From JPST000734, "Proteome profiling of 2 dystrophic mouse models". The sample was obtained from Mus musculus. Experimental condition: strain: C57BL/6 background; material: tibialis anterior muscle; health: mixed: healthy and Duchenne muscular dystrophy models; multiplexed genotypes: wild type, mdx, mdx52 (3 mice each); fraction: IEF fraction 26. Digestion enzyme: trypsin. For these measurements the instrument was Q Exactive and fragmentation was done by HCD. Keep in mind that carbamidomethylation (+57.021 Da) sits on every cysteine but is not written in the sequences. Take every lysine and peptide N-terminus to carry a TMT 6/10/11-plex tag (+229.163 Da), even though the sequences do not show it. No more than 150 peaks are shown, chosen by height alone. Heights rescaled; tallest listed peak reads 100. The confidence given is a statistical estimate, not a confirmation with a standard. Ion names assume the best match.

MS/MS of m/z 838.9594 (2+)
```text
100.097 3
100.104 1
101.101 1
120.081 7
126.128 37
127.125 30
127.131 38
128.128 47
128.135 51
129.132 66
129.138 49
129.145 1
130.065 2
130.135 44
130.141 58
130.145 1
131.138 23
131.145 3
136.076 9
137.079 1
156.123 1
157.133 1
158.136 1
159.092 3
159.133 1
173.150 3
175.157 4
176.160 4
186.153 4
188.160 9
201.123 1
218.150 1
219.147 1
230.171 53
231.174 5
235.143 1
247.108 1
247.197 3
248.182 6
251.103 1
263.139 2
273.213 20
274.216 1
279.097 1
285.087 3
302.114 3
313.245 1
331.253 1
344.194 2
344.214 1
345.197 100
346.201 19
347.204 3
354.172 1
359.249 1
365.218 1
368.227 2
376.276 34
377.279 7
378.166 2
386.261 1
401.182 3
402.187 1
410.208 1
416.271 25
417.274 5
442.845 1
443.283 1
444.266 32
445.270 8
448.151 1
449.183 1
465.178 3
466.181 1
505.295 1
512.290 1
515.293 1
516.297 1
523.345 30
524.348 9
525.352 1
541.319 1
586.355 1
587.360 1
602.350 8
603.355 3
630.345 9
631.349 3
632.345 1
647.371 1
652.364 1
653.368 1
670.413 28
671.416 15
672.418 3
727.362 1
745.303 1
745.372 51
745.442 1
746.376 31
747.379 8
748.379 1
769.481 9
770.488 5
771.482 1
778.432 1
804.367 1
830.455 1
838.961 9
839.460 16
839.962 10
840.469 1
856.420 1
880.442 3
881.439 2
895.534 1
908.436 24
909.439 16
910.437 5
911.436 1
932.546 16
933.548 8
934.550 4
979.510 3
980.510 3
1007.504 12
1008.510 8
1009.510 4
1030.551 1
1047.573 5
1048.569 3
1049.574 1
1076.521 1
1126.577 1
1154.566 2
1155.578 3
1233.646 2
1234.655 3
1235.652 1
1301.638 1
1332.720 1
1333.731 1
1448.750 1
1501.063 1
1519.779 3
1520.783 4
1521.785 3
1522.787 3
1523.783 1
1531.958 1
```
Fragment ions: 376.276 is y1, 523.345 is y2, 670.413 is y3, 769.481 is y4, 932.546 is y5, 1047.573 is y6, 1233.646 is y7, 1332.720 is y8, 345.197 is b1, 444.266 is b2, 630.345 is b3, 745.372 is b4, 908.436 is b5, 1007.504 is b6, 1154.566 is b7, 1301.638 is b8, 359.249 is y1-NH3, 1030.551 is y6-NH3, 727.362 is b4-H2O, 416.271 is a2, 602.350 is a3, 880.442 is a5, 979.510 is a6, 1126.577 is a7, 838.961 is precursor++, 235.143 is int(YV-CO), 251.103 is int(DY-CO), 263.139 is int(YV), 279.097 is int(DY), 302.114 is int(WD), 378.166 is int(DYV), 401.182 is int(VWD), 410.208 is int(YVF), 465.178 is int(WDY), 120.081 is imm F, 136.076 is imm Y, 159.092 is imm W, 230.171 is tag ion, 126.128 is reporter ion, 127.125 is reporter ion, 127.131 is reporter ion, 128.128 is reporter ion, 128.135 is reporter ion, 129.132 is reporter ion, 129.138 is reporter ion, 129.145 is reporter ion, 130.135 is reporter ion, 130.141 is reporter ion, 130.145 is reporter ion, 131.138 is reporter ion, 131.145 is reporter ion, 137.079 is imm Y iso1, 231.174 is tag ion iso1, 346.201 is b1 iso1, 347.204 is b1 iso2, 377.279 is y1 iso1, 402.187 is int(VWD) iso1, 417.274 is a2 iso1, 445.270 is b2 iso1, 466.181 is int(WDY) iso1, 524.348 is y2 iso1, 525.352 is y2 iso2, 603.355 is a3 iso1, 631.349 is b3 iso1, 671.416 is y3 iso1, 672.418 is y3 iso2, 746.376 is b4 iso1, 747.379 is b4 iso2, 748.379 is b4 iso3, 770.488 is y4 iso1, 839.460 is precursor++ iso1, 839.962 is precursor++ iso2, 840.469 is precursor++ iso3, 881.439 is a5 iso1, 909.439 is b5 iso1, 910.437 is b5 iso2, 911.436 is b5 iso3, 933.548 is y5 iso1, 934.550 is y5 iso2, 980.510 is a6 iso1, 1008.510 is b6 iso1, 1009.510 is b6 iso2, 1048.569 is y6 iso1, 1049.574 is y6 iso2, 1155.578 is b7 iso1, 1234.655 is y7 iso1, 1235.652 is y7 iso2, 1333.731 is y8 iso1
Candidate: DVWDYVFFK
Confidence: secure
Mods: only the fixed ones
Theoretical neutral mass: 1675.9016 Da
Explained intensity: 91%
Backbone bonds with an ion: 8 of 8
Protein match: Leucine--tRNA ligase, cytoplasmic (Lars1, Q8BMJ2)
Residues whose order the peaks leave open: none